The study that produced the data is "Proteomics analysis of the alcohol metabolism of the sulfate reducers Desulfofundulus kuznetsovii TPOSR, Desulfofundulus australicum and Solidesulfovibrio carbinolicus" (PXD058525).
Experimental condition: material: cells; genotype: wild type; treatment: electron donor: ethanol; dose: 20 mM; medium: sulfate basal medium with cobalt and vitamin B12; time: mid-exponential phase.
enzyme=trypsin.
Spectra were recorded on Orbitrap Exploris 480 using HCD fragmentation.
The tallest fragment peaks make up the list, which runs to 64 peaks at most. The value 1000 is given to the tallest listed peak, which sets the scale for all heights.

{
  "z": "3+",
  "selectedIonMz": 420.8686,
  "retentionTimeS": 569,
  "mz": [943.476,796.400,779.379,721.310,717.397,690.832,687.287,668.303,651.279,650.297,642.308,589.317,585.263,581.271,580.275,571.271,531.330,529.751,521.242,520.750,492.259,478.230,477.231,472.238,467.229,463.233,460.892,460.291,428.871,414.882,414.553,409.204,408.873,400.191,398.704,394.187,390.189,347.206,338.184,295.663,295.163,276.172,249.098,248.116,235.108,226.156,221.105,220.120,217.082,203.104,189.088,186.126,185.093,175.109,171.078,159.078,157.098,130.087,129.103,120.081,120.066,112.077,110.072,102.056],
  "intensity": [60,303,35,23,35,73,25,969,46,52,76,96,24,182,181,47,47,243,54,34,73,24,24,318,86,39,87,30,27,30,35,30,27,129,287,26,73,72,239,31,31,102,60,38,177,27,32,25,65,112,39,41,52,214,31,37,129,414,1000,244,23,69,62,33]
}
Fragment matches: imm(E) 102.056; imm(F) 120.081; a2 175.109; b2-H2O 185.093; internal TD-CO 189.088; b2 203.104; internal TD 217.082; internal FK 276.172; y2 338.184; y6-NH3 2+ 390.189; y6 2+ 398.704; y7-H2O 2+ 463.233; y3 467.229; y7 2+ 472.238; internal DFKS 478.230; y8-H2O 2+ 520.750; y8-NH3 2+ 521.242; y8 2+ 529.751; y9-H2O 2+ 571.271; y9 2+ 580.275; y4 581.271; y5-H2O 650.297; y5-NH3 651.279; y5 668.303; y6-NH3 779.379; y6 796.400; y7 943.476
Top hit: TTDFKSNEYR [99%]
Mods: none
Elemental formula: C54H81N15O20
Precursor mass error: +4.5 ppm
Share of listed intensity explained: 56%
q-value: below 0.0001
From protein: Phosphoenolpyruvate synthase (C3Y92_12885, A0A4P6HLI7)
Protein positions: 866-875
Neutral mass: 1259.584 Da